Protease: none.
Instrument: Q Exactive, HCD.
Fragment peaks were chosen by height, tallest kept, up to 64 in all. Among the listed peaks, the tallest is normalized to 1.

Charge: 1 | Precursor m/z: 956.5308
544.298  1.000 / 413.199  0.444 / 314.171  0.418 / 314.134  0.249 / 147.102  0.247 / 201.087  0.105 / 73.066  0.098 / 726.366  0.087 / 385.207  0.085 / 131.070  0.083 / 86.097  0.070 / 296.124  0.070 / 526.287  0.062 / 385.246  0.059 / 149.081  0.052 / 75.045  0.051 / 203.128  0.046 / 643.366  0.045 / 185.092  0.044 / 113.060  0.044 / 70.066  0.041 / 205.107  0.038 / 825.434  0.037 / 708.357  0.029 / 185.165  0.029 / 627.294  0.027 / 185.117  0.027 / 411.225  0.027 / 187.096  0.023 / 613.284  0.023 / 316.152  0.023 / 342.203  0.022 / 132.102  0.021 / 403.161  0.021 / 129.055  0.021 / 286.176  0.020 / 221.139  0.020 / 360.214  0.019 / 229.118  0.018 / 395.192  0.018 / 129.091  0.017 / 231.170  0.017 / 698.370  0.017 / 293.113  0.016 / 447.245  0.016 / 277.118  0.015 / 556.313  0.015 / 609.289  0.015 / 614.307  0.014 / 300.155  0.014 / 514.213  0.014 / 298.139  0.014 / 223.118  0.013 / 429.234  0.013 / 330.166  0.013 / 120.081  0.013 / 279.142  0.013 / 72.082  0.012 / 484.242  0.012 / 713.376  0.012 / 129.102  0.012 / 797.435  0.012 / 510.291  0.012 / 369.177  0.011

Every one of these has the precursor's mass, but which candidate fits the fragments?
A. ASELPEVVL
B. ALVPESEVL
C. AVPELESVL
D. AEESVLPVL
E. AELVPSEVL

AELVPSEVL, listed as E. Matched b and y ions per candidate: 5 for A, 7 for B, 6 for C, 5 for D and 11 for E.

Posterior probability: 0.99
Labelled peaks:
  132.10 y1
  231.17 y2
  360.21 y3
  447.25 y4
  544.30 y5
  643.37 y6
  201.09 b2
  314.17 b3
  510.29 b5
  726.37 b7
  825.43 b8
  342.20 y3-H2O
  429.23 y4-H2O
  526.29 y5-H2O
  708.36 b7-H2O
  286.18 a3
  698.37 a7
  797.44 a8
  185.09 internal-PS
  229.12 internal-EV
  296.12 internal-PSE-H2O
  298.14 internal-SEV-H2O
  314.13 internal-PSE
  316.15 internal-SEV
  70.07 immonium P
  72.08 immonium V
  86.10 immonium L/I